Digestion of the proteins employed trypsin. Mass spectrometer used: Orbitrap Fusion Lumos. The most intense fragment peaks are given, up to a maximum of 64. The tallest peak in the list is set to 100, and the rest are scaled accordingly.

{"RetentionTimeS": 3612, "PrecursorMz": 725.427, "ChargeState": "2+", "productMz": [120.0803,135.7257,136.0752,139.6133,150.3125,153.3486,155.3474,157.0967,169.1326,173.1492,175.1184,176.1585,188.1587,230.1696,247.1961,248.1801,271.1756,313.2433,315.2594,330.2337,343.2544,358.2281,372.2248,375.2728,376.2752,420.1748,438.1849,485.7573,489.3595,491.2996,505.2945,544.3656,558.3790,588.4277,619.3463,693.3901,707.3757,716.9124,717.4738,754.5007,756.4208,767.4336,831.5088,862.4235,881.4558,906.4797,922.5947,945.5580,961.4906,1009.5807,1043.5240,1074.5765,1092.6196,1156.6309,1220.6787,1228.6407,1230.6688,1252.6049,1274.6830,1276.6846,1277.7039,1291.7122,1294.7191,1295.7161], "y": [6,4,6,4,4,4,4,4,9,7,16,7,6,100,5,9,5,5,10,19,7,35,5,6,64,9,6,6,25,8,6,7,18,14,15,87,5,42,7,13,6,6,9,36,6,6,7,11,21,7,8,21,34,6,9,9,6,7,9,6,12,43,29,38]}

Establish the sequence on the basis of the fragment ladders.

Precursor m/z 725.427 at 2+ works out to 1448.839 Da neutral mass.

The y series is read from the C-terminus and starts from water plus a proton (19.018):
y1 376.2752: +357.2574 = K(+229.16)
y2 489.3595: +113.0843 = L/I
y3 588.4277: +99.0682 = V
y4 717.4738: +129.0461 = E
y5 831.5088: +114.0350 = N
y6 945.5580: +114.0492 = N
y7 1092.6196: +147.0616 = F
From the final y ion to the whole peptide (MH+): 357.23 = Q with the terminal +229.16

b series, N-terminal end first, starting from the mass of a proton (1.007):
b1 358.2281: +357.2208 = Q with the terminal +229.16
b2 505.2945: +147.0664 = F
b3 619.3463: +114.0518 = N
b5 862.4235: +243.0772 = maybe D + Q, or E + N; order not shown
b6 961.4906: +99.0671 = V
b7 1074.5765: +113.0859 = L/I
From: last b ion; to: whole peptide (MH+ - H2O); difference: 357.26 = K(+229.16)

(tmt)-QFNNEVLK(tmt) is the matched peptide, and its calculated mass is 1448.839 Da. Note that the steps do not separate L from I.

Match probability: 0.99
Fragment assignments: 376.2752 y1; 489.3595 y2; 588.4277 y3; 717.4738 y4; 831.5088 y5; 945.5580 y6; 1092.6196 y7; 358.2281 b1; 505.2945 b2; 619.3463 b3; 862.4235 b5; 961.4906 b6; 1074.5765 b7; 330.2337 a1; 716.9124 parent-NH3(2+); 120.0803 F immonium; 230.1696 whole tag